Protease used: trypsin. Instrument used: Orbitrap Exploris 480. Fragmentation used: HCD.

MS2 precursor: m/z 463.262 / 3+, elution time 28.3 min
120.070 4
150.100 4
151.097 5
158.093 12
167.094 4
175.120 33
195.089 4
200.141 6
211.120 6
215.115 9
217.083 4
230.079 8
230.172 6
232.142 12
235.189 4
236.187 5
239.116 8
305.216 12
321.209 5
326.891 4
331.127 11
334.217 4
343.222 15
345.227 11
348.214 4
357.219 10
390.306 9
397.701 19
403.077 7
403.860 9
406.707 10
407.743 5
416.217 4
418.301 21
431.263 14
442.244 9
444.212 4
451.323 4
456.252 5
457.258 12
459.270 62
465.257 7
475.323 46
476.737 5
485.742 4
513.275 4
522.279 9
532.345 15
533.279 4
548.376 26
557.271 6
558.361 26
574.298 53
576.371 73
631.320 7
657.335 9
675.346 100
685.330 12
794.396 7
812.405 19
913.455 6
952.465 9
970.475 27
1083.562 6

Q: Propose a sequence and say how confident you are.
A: (tmtpro)-LGTHTDNIGR
Chance of being right: 0.99
Competing matches: none

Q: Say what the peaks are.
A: 158.093 is y1-NH3, 175.120 is y1, 211.120 is int(TH-CO), 215.115 is y2-NH3, 217.083 is int(TD), 230.079 is int(DN), 232.142 is y2, 239.116 is int(TH), 305.216 is whole tag, 331.127 is int(TDN), 345.227 is y3, 348.214 is b4-H2O++, 357.219 is b4++, 390.306 is a1, 397.701 is y7-H2O++, 406.707 is y7++, 407.743 is b5++, 418.301 is b1, 442.244 is y4-NH3, 444.212 is int(TDNI), 456.252 is b6-H2O++, 457.258 is parent-H2O+++, 459.270 is y4, 465.257 is b6++, 475.323 is b2, 476.737 is y9-H2O++, 485.742 is y9++, 513.275 is b7-H2O++, 522.279 is b7++, 548.376 is a3, 557.271 is y5-NH3, 558.361 is b3-H2O, 574.298 is y5, 576.371 is b3, 657.335 is y6-H2O, 675.346 is y6, 794.396 is y7-H2O, 812.405 is y7, 913.455 is y8, 952.465 is y9-H2O, 970.475 is y9